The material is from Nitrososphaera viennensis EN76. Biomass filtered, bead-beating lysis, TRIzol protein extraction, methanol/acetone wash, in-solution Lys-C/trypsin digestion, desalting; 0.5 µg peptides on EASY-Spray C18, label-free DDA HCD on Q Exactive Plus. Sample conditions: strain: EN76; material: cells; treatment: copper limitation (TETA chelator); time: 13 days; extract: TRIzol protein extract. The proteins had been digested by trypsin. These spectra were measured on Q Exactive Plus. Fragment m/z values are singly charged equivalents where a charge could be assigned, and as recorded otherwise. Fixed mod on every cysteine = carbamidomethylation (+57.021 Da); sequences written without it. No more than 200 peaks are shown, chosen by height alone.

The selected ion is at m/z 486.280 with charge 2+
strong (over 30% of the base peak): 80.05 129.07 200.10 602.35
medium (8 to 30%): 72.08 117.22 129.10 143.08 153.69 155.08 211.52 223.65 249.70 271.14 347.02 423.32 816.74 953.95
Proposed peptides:
1) AGAAVAEALAK [0.90]
Mods: none | Elemental formula: C42H74N12O14 | Calculated monoisotopic mass: 970.5447 Da | Explained intensity: 55% | Backbone bonds with an ion: 4 of 10 | Protein: Proteasome assembly chaperone family protein (NVIE_025190, A0A060HMR8) | Protein positions: 224-234 | Protein's organism: Nitrososphaera viennensis | Residues the ladder does not order: A1-G2, A6-K11
Fragment ions: 602.35 y6 | 129.07 b2 | 200.10 b3 | 271.14 b4 | 129.10 y1-18 | 143.08 int AA | 72.08 immonium V